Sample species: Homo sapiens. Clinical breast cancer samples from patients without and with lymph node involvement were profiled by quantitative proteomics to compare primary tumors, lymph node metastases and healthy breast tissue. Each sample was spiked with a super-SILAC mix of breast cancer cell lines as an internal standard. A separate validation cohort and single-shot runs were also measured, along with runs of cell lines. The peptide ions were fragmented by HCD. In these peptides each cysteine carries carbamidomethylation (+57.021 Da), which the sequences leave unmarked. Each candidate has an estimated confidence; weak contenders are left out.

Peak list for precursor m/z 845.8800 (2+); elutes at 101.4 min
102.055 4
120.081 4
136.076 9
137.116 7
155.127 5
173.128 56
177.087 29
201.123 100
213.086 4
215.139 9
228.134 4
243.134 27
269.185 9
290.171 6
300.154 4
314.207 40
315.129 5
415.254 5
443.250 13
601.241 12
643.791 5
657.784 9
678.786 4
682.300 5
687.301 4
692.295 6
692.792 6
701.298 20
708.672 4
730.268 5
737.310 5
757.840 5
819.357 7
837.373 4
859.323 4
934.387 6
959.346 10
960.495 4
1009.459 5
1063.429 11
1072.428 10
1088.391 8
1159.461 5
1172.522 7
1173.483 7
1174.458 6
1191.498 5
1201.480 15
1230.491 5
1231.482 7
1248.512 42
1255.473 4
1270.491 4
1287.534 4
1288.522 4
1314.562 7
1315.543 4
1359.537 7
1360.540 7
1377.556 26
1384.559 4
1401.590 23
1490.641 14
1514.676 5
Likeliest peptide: SLLEGQEDHYNN[Deamidated]LSA - 55%; else SLLEGQEDHYN[Deamidated]NLSA - 45%
Measured neutral mass: 1689.745 Da
Labelled peaks, assuming the first: 201.123: b2, 173.128: a2, 1248.512: y11, 314.207: b3, 177.087: y2, 243.134: LE internal, 1377.556: y12, 1401.590: b12, 701.298: b12++, 1490.641: y13, 443.250: b4, 1063.429: y9, 215.139: LE-CO internal, 136.076: imm(Y), 1231.482: y11-NH3, 1360.540: y12-H2O isotope, 1359.537: y12-H2O, 819.357: y7, 1173.483: y10-H2O, 1172.522: b10, 934.387: y8, 290.171: y3, 692.792: b12-NH3++, 692.295: b12-H2O++, 1174.458: y10-NH3, 757.840: b13++, 682.300: y6, 1009.459: b9, 1514.676: b13, 643.791: b11++, 1191.498: y10, 415.254: a4, 1230.491: y11-H2O, 737.310: y13-NH3++, 315.129: EGQ internal, 102.055: imm(E), 837.373: p-NH3++, 300.154: LEG internal, 1384.559: b12-NH3